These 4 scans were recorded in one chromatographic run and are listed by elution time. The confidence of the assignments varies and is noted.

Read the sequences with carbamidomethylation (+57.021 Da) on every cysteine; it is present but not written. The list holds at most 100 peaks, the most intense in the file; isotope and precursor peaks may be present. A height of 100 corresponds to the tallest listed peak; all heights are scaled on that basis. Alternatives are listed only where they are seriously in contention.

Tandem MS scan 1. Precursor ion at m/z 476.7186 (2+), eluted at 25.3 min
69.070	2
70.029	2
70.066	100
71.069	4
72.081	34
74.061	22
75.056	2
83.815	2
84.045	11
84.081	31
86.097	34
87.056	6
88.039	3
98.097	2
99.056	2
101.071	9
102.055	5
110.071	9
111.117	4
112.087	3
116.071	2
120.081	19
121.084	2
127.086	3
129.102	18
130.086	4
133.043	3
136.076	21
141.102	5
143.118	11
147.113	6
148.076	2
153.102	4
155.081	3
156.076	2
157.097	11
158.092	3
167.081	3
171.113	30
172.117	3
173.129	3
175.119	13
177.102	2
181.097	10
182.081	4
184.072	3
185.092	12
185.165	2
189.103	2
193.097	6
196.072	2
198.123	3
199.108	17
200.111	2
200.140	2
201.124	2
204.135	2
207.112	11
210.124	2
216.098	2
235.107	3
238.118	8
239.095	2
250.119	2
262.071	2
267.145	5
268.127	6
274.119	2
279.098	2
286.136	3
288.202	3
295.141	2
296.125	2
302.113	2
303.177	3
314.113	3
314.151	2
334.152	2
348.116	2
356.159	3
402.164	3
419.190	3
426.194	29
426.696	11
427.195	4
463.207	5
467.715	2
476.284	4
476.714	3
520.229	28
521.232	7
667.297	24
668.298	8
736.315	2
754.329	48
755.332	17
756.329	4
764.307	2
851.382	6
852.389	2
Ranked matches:
- TPSFGCGAR 99%
Monoisotopic mass: 951.4233 Da
Precursor error: -0.6 ppm
Observed mass: 951.423 Da
Annotated peaks: imm P 70.066; y7+ 754.329; a2+ 171.113; y8++ 426.194; y5+ 520.229; y6+ 667.297; a1+ 74.061; imm F 120.081; b2+ 199.108; y7+ 13C 755.332; y1+ 175.119; internal PS 185.092; y8++ 13C 426.696; internal SF-CO 207.112; internal PS-CO 157.097; b2-H2O+ 181.097; y6+ 13C 668.298; y5+ 13C 521.232; y8+ 851.382; b3-H2O+ 268.127; y4+ 463.207; y7+ 13C2 756.329; imm P 13C 71.069; y8++ 13C2 427.195; y3+ 303.177; b3+ 286.136; y1-NH3+ 158.092; internal PS-H2O 167.081; a2+ 13C 172.117; imm R-NH3 112.087; imm C(cam) 133.043; internal SF 235.107; y7-H2O+ 736.315; y8+ 13C 852.389; y6++ 334.152; imm F 13C 121.084; precursor-H2O++ 467.715; b2+ 13C 200.111

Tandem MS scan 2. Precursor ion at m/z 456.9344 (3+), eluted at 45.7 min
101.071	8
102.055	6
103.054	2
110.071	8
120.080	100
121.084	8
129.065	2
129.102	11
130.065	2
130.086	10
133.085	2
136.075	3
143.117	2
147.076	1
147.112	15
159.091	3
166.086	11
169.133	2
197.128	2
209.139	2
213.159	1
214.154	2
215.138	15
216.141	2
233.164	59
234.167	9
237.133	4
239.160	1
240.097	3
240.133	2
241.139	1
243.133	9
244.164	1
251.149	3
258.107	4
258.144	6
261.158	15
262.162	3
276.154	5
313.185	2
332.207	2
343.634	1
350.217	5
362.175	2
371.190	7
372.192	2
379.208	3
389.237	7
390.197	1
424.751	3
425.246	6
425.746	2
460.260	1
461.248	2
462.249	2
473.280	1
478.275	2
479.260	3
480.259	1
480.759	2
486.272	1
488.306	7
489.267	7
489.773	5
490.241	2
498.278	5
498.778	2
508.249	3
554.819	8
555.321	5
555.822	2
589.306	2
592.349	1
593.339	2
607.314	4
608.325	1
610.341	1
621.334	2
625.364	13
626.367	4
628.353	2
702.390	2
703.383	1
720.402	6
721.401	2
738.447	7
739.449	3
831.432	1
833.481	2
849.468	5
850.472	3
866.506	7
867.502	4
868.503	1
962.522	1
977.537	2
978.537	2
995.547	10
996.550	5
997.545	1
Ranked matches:
- LFLEQIHVLEK 99%
Monoisotopic mass: 1367.7813 Da
Precursor error: +0.1 ppm
Observed mass: 1367.781 Da
Annotated peaks: imm F 120.080; a2+ 233.164; b2+ 261.158; internal LE-CO 215.138; y1+ 147.112; y5+ 625.364; y1-H2O+ 129.102; y8+ 995.547; y1-NH3+ 130.086; internal LE 243.133; a2+ 13C 234.167; imm H 110.071; imm Q 101.071; imm F 13C 121.084; y9++ 554.819; y8-H2O++ 489.267; y6+ 738.447; y3+ 389.237; y7+ 866.506; y4+ 488.306; internal LEQ 371.190; y7-NH3++ 425.246; imm E 102.055; y2-H2O+ 258.144; internal IHV 350.217; y2+ 276.154; y8+ 13C 996.550; y8++ 498.278; y8-H2O++ 13C 489.773; y9++ 13C 555.321; y5+ 13C 626.367; y7+ 13C 867.502; internal HV 237.133; internal EQ 258.107; internal EQIH 508.249; y6+ 13C 739.449; internal EQ-H2O 240.097; y7-H2O++ 424.751; internal HVLE 479.260; internal QIH 379.208; b2+ 13C 262.162; internal IH 251.149; internal HV-CO 209.139; internal QIHV 478.275; y8++ 13C 498.778; y7-NH3++ 13C 425.746; y5++ 313.185; internal LEQ 13C 372.192; internal LE-CO 13C 216.141; y9++ 13C2 555.822; y8-H2O+ 13C 978.537; y8-H2O+ 977.537; y10++ 628.353; y8+ 13C2 997.545; internal VL 213.159; internal HVLE 13C 480.259; y7+ 13C2 868.503

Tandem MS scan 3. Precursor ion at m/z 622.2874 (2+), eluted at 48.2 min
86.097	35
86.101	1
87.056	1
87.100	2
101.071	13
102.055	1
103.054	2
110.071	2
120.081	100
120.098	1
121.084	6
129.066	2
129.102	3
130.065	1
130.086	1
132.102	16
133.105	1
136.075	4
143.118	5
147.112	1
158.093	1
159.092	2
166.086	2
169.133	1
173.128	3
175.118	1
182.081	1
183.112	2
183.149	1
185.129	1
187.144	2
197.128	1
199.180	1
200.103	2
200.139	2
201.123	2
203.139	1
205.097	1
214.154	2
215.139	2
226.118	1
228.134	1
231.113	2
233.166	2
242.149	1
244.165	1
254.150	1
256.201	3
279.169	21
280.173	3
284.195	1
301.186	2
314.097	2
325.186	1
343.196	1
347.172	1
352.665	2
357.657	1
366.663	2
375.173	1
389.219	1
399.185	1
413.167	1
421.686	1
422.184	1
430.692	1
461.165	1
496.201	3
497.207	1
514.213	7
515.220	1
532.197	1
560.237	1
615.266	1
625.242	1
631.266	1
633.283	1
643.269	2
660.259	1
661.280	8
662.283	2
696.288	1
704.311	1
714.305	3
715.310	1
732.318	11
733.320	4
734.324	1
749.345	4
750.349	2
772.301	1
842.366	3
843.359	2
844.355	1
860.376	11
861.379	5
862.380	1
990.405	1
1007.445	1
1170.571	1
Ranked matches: none found
Observed mass: 1242.560 Da

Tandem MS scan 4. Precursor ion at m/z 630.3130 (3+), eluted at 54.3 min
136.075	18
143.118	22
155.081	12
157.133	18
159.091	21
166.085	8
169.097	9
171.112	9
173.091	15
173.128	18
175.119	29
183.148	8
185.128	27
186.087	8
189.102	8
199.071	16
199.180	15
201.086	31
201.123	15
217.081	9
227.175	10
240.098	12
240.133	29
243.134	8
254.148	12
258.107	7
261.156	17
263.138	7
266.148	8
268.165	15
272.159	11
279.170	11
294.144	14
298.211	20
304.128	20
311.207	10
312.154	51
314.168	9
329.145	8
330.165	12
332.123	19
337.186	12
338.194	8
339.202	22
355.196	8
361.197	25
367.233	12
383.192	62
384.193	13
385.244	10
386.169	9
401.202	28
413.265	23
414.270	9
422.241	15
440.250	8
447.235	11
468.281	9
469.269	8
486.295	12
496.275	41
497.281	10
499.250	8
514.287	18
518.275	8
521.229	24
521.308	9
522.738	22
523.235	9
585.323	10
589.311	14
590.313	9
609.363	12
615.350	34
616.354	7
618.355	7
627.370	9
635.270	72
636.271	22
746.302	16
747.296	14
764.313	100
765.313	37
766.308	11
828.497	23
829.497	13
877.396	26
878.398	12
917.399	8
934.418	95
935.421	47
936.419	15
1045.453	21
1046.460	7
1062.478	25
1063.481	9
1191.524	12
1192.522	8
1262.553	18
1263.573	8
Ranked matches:
- ESLALIAEQGLENCWR 99%
Monoisotopic mass: 1887.9149 Da
Precursor error: +1.2 ppm
Observed mass: 1887.917 Da
Annotated peaks: y5+ 764.313; y7+ 934.418; y4+ 635.270; b4-H2O+ 383.192; b3-H2O+ 312.154; y7+ 13C 935.421; b5-H2O+ 496.275; y5+ 13C 765.313; internal AE 201.086; y1+ 175.119; b4+ 401.202; internal LA 185.128; y6+ 877.396; y8+ 1062.478; y2+ 361.197; y3+ 521.229; y4+ 13C 636.271; y8-H2O++ 522.738; internal GL-CO 143.118; imm W 159.091; y8-NH3+ 1045.453; internal LAL 298.211; y10+ 1262.553; internal SL-CO 173.128; b5+ 514.287; internal LA-CO 157.133; b2-H2O+ 199.071; y5-H2O+ 746.302; y7+ 13C2 936.419; internal SL 201.123; internal LI-CO 199.180; internal AE-CO 173.091; b4-H2O+ 13C 384.193; y6+ 13C 878.398; internal SLA-H2O 254.148; y9+ 1191.524; b6-H2O+ 609.363; a5+ 486.295; internal EQ-H2O 240.098; b3+ 330.165; internal SLA 272.159; b5-H2O+ 13C 497.281; internal SLAL 385.244; internal LI 227.175; b6+ 627.370; y8+ 13C 1063.481; internal IAE 314.168; b2+ 217.081; internal AEQG 386.169; internal GL 171.112; y8-H2O++ 13C 523.235; internal QG 186.087; internal AEQ 329.145; y9+ 13C 1192.522; internal LE 243.134; y7-NH3+ 917.399; y8-NH3+ 13C 1046.460; internal EQ 258.107

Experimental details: Experimental condition: genotype: wild type; material: liver. The proteins had been digested by trypsin. How were the ions fragmented? By HCD.